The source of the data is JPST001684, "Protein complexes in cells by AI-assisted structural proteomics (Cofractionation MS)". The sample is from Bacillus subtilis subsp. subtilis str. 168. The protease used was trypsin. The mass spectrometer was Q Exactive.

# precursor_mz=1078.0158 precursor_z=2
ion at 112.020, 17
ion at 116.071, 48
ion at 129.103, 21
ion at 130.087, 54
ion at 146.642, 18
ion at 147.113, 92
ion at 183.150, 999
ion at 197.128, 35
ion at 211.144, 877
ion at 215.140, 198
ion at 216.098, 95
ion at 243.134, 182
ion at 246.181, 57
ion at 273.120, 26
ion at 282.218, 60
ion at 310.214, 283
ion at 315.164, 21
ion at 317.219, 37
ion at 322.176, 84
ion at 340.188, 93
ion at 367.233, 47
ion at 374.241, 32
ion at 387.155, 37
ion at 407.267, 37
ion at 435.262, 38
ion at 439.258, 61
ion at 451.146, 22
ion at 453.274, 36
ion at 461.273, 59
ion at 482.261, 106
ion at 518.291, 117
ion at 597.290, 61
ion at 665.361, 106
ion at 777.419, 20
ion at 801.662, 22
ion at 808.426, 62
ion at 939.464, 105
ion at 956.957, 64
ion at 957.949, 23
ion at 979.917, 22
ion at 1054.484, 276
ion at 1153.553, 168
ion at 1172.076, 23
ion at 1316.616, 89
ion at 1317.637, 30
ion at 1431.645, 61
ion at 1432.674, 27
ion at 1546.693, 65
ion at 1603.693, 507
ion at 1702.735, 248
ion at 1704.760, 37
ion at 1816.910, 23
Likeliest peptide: EIPIVGDDYVDME[Methyl]FGSGAVK
P(correct): 90%
Modifications: methylation on E13; Molecular formula: C96H147N21O33S; Precursor error: -0.9 ppm; Matched intensity: 91%; Protein's organism: Bacillus subtilis; Precursor neutral mass: 2154.017 Da
Interpreted peaks:
ion at 112.020, 17 (?)
ion at 116.071, 48 (?)
ion at 129.103, 21 (y1-H2O+)
ion at 130.087, 54 (y1-NH3+)
ion at 146.642, 18 (?)
ion at 147.113, 92 (y1+)
ion at 183.150, 999 (int IP-CO)
ion at 197.128, 35 (?)
ion at 211.144, 877 (int IP)
ion at 215.140, 198 (a2+)
ion at 216.098, 95 (int SGA)
ion at 243.134, 182 (b2+)
ion at 246.181, 57 (y2+)
ion at 273.120, 26 (int GSGA)
ion at 282.218, 60 (?)
ion at 310.214, 283 (int PIV)
ion at 315.164, 21 (?)
ion at 317.219, 37 (y3+)
ion at 322.176, 84 (b3-H2O+)
ion at 340.188, 93 (b3+)
ion at 367.233, 47 (int PIVG)
ion at 374.241, 32 (y4+)
ion at 387.155, 37 (?)
ion at 407.267, 37 (?)
ion at 435.262, 38 (b4-H2O+)
ion at 439.258, 61 (?)
ion at 451.146, 22 (int GDDY)
ion at 453.274, 36 (b4+)
ion at 461.273, 59 (y5+)
ion at 482.261, 106 (int PIVGD)
ion at 518.291, 117 (y6+)
ion at 597.290, 61 (int PIVGDD)
ion at 665.361, 106 (y7+)
ion at 777.419, 20 (?)
ion at 801.662, 22 (?)
ion at 808.426, 62 (y8+)
ion at 939.464, 105 (y9+)
ion at 956.957, 64 (y18++)
ion at 957.949, 23 (?)
ion at 979.917, 22 (?)
ion at 1054.484, 276 (y10+)
ion at 1153.553, 168 (y11+)
ion at 1172.076, 23 (?)
ion at 1316.616, 89 (y12+)
ion at 1317.637, 30 (?)
ion at 1431.645, 61 (y13+)
ion at 1432.674, 27 (?)
ion at 1546.693, 65 (y14+)
ion at 1603.693, 507 (y15+)
ion at 1702.735, 248 (y16+)
ion at 1704.760, 37 (?)
ion at 1816.910, 23 (?)